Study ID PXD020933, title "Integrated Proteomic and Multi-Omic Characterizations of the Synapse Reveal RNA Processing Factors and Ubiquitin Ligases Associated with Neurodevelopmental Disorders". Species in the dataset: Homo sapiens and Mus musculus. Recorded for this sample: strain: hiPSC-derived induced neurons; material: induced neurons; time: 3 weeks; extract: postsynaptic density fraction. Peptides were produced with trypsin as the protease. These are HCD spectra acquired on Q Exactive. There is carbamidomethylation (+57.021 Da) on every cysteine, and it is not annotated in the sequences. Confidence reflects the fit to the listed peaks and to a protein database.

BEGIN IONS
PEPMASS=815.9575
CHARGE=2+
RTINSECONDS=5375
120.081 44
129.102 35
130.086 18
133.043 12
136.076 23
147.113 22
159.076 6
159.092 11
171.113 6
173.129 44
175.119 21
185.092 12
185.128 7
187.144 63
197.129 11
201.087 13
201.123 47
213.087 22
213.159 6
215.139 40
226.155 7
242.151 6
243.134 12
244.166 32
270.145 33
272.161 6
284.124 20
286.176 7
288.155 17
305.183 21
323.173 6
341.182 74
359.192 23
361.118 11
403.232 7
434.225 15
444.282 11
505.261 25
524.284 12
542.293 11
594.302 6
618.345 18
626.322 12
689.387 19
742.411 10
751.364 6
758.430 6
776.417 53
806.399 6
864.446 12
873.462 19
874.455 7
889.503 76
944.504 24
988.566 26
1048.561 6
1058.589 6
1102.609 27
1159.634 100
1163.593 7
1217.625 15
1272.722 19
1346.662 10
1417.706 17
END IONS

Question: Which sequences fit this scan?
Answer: SLSALGNVISALAEGTK, probability 0.99

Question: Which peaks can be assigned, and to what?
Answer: 129.102: y1-H2O; 130.086: y1-NH3; 147.113: y1; 159.076: SA internal; 171.113: LG internal; 173.129: a2; 185.128: AL internal; 201.087: AE internal; 201.123: b2; 213.159: VI internal; 242.151: ALG internal; 270.145: b3-H2O; 272.161: LSA internal; 288.155: b3; 305.183: y3; 341.182: b4-H2O; 359.192: b4; 434.225: y4; 505.261: y5; 618.345: y6; 626.322: b7-NH3; 689.387: y7; 742.411: b8; 776.417: y8; 889.503: y9; 988.566: y10; 1102.609: y11; 1159.634: y12; 1272.722: y13

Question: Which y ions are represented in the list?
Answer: y1, y3, y4, y5, y6, y7, y8, y9, y10, y11, y12 and y13.

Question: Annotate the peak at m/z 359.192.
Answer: m/z 359.192 corresponds to b4, i.e. the first 4 residues (SLSA), charge 1+.

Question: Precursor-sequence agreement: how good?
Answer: +4.1 ppm, based on a calculated m/z of 815.9542.

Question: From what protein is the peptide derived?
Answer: Kinesin heavy chain isoform 5A (KIF5A, Q12840, Homo sapiens), residues 258 to 274 (other genes whose proteins hold it: 7).